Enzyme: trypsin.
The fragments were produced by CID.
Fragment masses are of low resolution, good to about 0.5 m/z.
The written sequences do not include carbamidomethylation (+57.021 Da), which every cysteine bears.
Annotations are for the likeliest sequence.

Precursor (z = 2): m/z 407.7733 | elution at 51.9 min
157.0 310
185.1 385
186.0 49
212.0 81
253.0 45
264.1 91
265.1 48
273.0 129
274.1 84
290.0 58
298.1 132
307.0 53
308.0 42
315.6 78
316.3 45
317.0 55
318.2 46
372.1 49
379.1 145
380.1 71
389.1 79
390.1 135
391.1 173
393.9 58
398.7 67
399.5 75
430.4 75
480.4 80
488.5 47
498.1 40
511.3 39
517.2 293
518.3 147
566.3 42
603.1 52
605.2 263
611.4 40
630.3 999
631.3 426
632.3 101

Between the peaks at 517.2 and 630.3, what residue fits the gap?
The gap equals 113.1 and corresponds to leucine or isoleucine (L/I), which has a residue mass of 113.1.

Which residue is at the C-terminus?
Lysine (K)

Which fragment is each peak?
- y3, 317.0
- y5, 517.2
- y6, 630.3
- y6^2, 315.6
- b2, 185.1
- b3, 298.1
- b6, 611.4
- a2, 157.0
- parent-18^2, 398.7
- y6 M+1, 631.3

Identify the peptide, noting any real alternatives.
ALISILGK
Certainty: 99%
Not ruled out: nothing close

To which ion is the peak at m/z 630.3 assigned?
The ion observed at m/z 630.3 is y6. It represents the last 6 residues (ISILGK), charge 1+.

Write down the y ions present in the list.
y3, y5 and y6.

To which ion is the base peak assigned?
m/z 630.3 corresponds to y6, i.e. the last 6 residues (ISILGK), charge 1+.

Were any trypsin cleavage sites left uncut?
No site was missed.